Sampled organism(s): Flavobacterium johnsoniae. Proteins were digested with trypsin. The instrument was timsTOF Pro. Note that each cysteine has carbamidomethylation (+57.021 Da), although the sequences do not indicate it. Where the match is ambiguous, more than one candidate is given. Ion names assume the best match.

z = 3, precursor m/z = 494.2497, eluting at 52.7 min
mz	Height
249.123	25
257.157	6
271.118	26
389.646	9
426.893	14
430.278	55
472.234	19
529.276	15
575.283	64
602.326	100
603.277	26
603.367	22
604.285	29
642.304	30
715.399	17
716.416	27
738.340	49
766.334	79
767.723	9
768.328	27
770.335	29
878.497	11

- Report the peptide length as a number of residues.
  The peptide is 13 residues long.

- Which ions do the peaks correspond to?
  430.278 = y4, 602.326 = y6, 472.234 = b4, 603.277 = b5, 766.334 = b6, 604.285 = b11++, 257.157 = y2-NH3, 575.283 = a5, 738.340 = a6

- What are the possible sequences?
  {"MRPSMYIGDVGVR": "secure"}

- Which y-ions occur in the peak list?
  y4 and y6.

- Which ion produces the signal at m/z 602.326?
  The ion observed at m/z 602.326 is y6. It represents the last 6 residues (GDVGVR), charge 1+.

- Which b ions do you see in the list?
  b4, b5, b6 and b11.

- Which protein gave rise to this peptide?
  DNA gyrase subunit B (gyrB, A0A1M7C1Y7), residues 26 to 38.